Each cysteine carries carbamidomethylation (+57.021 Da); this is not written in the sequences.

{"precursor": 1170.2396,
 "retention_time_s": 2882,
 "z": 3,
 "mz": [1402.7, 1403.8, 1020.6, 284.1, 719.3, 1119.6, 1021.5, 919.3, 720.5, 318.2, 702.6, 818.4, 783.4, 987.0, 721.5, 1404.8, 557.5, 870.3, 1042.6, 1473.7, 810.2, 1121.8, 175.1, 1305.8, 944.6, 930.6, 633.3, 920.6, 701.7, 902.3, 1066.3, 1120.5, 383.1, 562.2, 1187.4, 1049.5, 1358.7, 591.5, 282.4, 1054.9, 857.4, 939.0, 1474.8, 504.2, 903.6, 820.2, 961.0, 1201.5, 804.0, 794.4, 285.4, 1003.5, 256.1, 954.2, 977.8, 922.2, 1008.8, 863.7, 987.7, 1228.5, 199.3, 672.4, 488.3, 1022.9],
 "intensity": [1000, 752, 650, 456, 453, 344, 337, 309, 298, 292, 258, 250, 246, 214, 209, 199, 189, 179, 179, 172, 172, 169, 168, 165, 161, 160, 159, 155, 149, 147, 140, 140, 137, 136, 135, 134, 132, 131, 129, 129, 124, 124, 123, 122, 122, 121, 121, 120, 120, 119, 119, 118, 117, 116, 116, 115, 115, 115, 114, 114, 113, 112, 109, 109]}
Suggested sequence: GIFVSSSAGNEGPNGM(+15.99)SVTNLAPWVTTVGASTIDR (prob. 0.90)
Theoretical neutral mass: 3507.6940 Da
Precursor error: +0.8 ppm
Cleavages seen: 10 of 34
Organism: Arabidopsis thaliana
Explained peaks: 175.1 y1, 318.2 b3, 504.2 y4 or b5, 719.3 y7, 818.4 y8, 919.3 y9, 1003.5 y10-NH3, 1020.6 y10, 1021.5 y10 isotope, 1049.5 b11, 1119.6 y11, 1120.5 y11 isotope, 1402.7 y13, 1403.8 y13 isotope, 1473.7 y14, 1474.8 y14 isotope

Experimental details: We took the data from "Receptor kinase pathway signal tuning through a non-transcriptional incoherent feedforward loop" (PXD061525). The sample was taken from Arabidopsis thaliana. Conditions of this sample: treatment: CLE45 peptide; material: seedlings; dose: 20 nM; time: 2 h treatment; extract: anti-GFP immunoprecipitate, MAKR5 gel band 60-100 kDa. Digestion protease: trypsin. The experiment used Orbitrap Fusion as its mass spectrometer. Expect fragment mass errors of up to 0.5 m/z.